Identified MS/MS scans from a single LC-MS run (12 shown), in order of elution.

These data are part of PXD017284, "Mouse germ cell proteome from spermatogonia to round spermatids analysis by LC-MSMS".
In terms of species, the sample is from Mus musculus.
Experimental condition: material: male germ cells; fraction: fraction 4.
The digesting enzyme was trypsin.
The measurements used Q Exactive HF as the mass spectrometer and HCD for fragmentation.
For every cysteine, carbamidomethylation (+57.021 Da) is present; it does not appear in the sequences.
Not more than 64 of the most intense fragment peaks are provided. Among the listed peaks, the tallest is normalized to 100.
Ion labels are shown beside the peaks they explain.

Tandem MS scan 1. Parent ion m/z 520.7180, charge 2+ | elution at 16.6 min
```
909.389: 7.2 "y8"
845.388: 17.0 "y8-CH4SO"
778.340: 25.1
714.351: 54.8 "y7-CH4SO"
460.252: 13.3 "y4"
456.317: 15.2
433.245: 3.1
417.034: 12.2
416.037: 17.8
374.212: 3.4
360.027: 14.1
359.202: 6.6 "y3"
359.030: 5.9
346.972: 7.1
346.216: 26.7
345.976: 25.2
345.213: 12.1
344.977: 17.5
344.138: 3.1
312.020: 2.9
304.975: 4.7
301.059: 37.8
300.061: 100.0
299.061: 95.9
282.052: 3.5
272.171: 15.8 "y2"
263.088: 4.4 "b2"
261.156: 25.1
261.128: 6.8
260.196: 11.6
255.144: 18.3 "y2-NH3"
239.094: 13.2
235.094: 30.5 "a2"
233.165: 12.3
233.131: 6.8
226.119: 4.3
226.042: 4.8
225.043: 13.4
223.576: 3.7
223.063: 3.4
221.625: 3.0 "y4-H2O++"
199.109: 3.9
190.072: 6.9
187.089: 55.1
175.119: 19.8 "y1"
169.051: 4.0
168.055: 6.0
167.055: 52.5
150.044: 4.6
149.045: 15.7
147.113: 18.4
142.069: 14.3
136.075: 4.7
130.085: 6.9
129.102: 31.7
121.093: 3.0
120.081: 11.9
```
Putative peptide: MMGNM(+15.99)TSPR [90%]
Formula: C39H69N13O14S3
Calculated monoisotopic mass: 1039.4249 Da
Cleavages seen: 6 of 8

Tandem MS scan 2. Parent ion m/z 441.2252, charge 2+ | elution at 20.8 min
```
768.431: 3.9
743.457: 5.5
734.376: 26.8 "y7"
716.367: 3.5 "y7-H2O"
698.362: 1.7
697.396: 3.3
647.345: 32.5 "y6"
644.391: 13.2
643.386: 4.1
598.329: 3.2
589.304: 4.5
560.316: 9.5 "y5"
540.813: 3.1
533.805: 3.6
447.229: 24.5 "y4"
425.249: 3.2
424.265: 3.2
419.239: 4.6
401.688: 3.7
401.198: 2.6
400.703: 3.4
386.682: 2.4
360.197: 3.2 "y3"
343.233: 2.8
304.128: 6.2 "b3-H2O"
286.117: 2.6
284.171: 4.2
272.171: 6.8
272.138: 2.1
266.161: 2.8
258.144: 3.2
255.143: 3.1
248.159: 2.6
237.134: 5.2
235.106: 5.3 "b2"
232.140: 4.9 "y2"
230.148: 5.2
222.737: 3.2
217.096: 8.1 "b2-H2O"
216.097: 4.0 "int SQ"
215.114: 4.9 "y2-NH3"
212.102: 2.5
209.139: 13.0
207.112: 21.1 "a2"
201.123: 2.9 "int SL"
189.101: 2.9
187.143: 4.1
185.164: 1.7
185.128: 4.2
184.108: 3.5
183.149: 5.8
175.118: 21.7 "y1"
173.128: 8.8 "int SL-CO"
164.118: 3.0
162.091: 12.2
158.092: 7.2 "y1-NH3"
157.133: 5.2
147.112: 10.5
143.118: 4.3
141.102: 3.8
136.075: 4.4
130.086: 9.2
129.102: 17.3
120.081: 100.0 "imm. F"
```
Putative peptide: FSSLSQGR [99%]
Formula: C37H60N12O13
Calculated monoisotopic mass: 880.4403 Da
Cleavages seen: 7 of 7

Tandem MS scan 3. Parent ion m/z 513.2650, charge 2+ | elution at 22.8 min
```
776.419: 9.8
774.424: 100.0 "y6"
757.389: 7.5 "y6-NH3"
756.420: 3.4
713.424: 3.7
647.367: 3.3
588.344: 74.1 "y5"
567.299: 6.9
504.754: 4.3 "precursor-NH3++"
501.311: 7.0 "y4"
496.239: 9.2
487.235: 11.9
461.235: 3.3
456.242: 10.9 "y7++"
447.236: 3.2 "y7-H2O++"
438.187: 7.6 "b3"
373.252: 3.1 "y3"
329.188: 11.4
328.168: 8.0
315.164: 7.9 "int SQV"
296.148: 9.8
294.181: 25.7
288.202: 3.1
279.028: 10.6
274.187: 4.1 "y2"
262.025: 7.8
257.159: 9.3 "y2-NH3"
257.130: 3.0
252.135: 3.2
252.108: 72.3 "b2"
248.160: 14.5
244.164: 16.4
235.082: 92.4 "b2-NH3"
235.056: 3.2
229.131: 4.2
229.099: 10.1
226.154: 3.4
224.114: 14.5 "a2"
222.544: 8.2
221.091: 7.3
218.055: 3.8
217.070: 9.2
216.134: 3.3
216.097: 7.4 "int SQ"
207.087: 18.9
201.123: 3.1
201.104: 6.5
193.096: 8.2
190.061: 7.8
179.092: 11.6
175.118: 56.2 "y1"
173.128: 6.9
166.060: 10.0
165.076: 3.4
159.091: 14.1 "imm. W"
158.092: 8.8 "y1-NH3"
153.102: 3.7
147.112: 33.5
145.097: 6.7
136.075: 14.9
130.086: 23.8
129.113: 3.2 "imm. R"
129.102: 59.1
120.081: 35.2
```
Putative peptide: NHWSQVVR [99%]
Formula: C45H68N16O12
Calculated monoisotopic mass: 1024.5203 Da
Cleavages seen: 7 of 7

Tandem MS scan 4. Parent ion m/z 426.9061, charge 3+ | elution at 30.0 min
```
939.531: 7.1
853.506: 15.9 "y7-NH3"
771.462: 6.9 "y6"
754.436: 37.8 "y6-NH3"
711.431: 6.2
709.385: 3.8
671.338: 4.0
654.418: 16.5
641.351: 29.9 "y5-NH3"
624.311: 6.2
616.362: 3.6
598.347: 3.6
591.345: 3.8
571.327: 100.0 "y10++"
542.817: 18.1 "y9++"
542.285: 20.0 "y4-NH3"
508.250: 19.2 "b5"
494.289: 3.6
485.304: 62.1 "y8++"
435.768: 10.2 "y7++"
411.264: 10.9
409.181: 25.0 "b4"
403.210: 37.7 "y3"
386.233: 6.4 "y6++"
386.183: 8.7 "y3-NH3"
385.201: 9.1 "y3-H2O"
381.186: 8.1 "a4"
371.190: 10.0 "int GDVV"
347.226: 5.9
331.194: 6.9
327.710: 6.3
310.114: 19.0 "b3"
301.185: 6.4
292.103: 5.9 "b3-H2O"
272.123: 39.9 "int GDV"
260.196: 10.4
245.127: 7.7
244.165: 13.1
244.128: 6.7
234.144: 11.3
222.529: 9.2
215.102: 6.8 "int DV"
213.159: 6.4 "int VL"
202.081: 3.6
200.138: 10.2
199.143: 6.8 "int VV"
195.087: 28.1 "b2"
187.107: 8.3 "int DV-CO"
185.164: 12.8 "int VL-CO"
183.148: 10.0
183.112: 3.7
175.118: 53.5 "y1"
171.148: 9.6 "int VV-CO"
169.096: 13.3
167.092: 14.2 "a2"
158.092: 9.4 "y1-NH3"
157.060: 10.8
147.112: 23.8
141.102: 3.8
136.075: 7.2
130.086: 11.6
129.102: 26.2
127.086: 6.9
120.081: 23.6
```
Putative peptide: HGDVVLVRPMR [99%]
Formula: C55H95N19O14S
Calculated monoisotopic mass: 1277.7027 Da
Cleavages seen: 7 of 10

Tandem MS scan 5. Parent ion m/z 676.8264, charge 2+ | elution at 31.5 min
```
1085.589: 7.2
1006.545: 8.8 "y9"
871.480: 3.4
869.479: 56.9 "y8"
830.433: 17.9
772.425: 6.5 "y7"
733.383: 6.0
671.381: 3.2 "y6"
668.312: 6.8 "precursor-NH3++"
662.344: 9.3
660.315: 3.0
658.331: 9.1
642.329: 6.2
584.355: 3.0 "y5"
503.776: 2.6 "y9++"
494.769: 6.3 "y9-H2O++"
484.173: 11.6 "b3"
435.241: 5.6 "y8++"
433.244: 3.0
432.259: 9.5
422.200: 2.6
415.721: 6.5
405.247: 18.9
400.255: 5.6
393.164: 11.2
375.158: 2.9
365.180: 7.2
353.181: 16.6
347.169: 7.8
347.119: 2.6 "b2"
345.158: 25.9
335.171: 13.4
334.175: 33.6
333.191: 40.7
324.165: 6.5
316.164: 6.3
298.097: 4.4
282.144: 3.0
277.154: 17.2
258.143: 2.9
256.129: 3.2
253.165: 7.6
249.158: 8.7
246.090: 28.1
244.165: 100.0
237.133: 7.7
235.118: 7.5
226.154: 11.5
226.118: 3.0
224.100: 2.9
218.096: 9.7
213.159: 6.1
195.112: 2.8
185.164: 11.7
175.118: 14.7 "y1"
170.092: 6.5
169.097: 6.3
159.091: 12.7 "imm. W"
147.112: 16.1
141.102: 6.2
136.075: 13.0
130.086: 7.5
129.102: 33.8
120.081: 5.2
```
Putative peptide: WCHPTSPNVVR [99%]
Formula: C59H89N19O16S
Calculated monoisotopic mass: 1351.6455 Da
Cleavages seen: 6 of 10

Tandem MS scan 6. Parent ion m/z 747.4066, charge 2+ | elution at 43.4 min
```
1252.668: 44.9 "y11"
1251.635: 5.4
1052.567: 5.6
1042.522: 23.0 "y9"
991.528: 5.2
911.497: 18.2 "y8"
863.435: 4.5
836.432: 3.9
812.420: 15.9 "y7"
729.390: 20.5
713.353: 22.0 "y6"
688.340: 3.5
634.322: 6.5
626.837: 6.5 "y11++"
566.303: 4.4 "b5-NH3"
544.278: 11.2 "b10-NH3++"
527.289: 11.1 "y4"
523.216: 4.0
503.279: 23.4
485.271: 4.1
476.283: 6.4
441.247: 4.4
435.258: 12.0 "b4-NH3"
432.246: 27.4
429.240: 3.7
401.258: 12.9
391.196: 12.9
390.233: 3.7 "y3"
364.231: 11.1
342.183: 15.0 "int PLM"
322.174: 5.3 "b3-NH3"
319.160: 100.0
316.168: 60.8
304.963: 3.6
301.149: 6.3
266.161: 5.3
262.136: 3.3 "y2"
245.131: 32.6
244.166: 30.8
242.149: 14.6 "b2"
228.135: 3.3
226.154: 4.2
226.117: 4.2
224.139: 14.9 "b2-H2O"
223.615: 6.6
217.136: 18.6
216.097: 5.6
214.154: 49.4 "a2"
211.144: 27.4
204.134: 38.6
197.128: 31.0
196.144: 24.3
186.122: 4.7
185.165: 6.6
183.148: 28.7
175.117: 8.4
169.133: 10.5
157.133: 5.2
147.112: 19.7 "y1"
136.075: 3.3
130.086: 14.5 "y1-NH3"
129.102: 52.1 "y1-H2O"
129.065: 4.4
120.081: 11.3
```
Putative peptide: QLPLMVVGEHKDK [99%]
Formula: C66H112N18O19S
Calculated monoisotopic mass: 1492.8072 Da
Cleavages seen: 9 of 12

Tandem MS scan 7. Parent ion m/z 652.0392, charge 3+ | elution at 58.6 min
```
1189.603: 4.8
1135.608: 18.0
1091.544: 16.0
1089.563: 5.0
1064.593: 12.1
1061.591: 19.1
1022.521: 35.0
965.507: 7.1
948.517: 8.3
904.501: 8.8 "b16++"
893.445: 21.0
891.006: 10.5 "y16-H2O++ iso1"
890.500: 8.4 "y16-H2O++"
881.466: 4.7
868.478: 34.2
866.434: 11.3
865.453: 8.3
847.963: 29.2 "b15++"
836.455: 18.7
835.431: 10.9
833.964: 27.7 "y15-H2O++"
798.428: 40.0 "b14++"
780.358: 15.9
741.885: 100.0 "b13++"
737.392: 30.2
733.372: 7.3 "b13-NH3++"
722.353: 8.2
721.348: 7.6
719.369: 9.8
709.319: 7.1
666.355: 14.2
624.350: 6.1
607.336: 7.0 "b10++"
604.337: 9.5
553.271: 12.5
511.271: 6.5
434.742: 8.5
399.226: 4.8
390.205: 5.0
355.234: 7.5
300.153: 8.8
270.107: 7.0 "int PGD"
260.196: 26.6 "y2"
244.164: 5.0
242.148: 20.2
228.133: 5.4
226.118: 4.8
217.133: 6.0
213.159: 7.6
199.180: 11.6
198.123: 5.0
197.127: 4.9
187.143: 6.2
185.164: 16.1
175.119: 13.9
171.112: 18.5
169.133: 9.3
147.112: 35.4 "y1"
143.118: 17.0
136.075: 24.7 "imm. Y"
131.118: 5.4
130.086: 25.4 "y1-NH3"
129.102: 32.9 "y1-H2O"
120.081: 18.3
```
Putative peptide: RIEEYGLRPVPGDLVLK [90%]
Formula: C89H148N24O25
Calculated monoisotopic mass: 1953.1047 Da
Cleavages seen: 5 of 16
Probable second peptide in the scan: RPPDNEALPVPFLHAQR (3+), giving y1 175.119, y4 511.271, b6 709.319, b7 780.358, y7 868.478, b8 893.445, y9 1064.593, b10 1089.563

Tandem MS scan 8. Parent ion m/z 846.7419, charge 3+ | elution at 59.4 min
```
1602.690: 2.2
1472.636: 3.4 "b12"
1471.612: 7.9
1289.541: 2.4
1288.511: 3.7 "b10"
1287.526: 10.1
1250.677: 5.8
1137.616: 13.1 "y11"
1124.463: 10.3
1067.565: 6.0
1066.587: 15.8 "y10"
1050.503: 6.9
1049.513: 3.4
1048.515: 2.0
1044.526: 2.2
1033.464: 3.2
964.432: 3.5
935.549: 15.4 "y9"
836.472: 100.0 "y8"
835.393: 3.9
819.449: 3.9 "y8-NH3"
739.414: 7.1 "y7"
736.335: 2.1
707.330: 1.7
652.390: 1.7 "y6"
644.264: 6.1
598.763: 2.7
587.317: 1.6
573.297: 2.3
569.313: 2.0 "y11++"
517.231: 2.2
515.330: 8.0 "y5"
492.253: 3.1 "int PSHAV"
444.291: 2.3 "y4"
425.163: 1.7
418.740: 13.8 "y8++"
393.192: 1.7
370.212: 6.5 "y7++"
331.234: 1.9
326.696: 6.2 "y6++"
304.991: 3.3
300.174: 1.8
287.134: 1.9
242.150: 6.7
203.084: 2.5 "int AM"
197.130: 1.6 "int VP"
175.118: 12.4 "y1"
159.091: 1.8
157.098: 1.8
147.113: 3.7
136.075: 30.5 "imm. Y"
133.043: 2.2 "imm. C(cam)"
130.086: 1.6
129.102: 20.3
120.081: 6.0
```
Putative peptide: KSVDDYQECYLAMVPSHAVVAR [90%]
Formula: C110H172N30O35S2
Calculated monoisotopic mass: 2537.2043 Da
Cleavages seen: 10 of 21

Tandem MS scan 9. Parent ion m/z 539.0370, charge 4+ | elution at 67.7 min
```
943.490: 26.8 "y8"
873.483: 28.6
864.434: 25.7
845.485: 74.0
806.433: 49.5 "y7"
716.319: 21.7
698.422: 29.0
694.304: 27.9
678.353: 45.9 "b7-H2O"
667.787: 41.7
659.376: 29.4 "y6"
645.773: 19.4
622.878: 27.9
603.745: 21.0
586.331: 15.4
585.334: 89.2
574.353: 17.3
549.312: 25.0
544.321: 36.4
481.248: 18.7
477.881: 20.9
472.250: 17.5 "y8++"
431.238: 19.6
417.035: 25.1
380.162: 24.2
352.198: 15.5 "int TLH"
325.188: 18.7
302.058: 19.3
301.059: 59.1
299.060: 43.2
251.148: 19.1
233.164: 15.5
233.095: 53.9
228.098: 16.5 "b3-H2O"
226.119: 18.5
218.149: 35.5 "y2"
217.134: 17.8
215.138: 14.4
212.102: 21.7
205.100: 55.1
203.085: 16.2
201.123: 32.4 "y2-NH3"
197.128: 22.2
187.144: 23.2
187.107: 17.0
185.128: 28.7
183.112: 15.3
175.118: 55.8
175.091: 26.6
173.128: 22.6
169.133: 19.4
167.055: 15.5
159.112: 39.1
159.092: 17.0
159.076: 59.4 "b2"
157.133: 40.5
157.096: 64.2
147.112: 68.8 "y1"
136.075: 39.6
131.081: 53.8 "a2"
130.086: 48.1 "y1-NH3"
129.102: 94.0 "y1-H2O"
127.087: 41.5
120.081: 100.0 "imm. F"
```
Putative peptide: TGSVTLHTQTAIHFAEQLAK [90%]
Formula: C95H153N27O30
Calculated monoisotopic mass: 2152.1277 Da
Cleavages seen: 6 of 19
Probable second peptide in the scan: TMFLPLAER (2+), giving y1 175.118, b2 233.095, b3 380.162, y5 585.334, y6 698.422, y7 845.485

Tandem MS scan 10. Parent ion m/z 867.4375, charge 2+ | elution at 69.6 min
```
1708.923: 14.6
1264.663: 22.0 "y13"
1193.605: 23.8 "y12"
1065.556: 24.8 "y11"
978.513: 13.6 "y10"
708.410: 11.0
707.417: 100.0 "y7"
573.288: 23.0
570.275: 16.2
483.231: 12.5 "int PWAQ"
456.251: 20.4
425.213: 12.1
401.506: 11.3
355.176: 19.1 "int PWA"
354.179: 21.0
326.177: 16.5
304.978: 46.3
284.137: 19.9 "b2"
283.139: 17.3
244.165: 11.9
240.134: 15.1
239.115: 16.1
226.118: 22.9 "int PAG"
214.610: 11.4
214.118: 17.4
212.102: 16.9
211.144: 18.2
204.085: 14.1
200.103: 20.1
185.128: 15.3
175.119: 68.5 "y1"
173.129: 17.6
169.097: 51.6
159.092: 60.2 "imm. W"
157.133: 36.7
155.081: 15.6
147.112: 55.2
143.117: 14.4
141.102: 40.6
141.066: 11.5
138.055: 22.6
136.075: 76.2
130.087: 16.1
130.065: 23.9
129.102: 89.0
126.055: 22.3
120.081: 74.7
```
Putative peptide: WPWAQSAAEPPPAGLR [90%]
Formula: C81H116N22O21
Calculated monoisotopic mass: 1732.8685 Da
Cleavages seen: 7 of 15

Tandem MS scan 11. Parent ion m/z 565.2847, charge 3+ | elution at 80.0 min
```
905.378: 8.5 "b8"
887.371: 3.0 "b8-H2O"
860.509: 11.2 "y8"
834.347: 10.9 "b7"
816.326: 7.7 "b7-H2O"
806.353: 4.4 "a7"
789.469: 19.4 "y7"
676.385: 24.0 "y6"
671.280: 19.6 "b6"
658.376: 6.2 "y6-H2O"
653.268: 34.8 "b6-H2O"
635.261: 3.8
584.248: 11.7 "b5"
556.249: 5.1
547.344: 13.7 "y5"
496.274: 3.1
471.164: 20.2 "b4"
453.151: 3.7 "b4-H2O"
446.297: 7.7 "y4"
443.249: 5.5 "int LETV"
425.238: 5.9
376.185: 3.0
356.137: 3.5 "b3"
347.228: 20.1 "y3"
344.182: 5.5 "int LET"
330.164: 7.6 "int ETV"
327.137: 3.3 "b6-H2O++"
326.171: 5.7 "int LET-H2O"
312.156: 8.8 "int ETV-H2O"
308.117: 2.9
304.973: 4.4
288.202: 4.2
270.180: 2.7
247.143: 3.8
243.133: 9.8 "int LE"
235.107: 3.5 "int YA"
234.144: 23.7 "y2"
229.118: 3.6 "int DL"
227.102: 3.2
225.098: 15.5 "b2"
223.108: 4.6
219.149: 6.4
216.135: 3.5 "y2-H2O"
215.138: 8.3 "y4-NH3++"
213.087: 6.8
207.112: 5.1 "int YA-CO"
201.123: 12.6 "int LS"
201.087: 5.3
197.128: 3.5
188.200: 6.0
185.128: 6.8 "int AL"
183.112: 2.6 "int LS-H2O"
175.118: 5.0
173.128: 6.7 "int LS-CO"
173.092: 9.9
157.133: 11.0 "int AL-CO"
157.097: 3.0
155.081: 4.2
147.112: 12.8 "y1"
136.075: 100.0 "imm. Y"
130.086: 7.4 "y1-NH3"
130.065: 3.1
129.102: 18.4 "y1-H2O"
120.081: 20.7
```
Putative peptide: HSMDLSYALETVLSK [99%]
Formula: C74H120N18O25S
Calculated monoisotopic mass: 1692.8393 Da
Cleavages seen: 13 of 14

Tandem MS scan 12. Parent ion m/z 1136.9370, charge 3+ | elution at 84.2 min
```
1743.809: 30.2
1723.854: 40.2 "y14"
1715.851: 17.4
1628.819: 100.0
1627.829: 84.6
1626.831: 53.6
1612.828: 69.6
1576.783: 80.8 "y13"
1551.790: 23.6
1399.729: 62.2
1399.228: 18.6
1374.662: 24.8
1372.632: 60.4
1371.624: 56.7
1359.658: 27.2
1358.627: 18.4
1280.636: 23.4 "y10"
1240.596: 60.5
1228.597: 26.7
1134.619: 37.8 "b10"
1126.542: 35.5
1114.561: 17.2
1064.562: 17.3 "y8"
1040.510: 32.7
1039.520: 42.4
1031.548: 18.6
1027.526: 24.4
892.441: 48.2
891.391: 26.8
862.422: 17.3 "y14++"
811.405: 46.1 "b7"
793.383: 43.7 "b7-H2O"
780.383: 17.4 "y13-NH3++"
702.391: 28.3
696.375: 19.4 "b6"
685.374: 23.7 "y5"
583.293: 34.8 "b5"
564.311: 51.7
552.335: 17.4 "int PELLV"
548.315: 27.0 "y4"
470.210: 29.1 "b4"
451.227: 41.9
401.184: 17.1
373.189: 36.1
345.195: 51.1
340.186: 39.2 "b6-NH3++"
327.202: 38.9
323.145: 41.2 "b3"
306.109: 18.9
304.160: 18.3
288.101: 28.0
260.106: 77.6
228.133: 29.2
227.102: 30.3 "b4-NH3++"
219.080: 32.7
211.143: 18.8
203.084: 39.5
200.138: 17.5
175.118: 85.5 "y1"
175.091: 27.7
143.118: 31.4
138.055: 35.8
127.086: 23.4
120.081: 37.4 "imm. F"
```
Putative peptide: GQHFLLDPLLPELLVFPAQTDLHEHPLYR [90%]
Formula: C161H242N40O42
Calculated monoisotopic mass: 3407.8030 Da
Cleavages seen: 13 of 28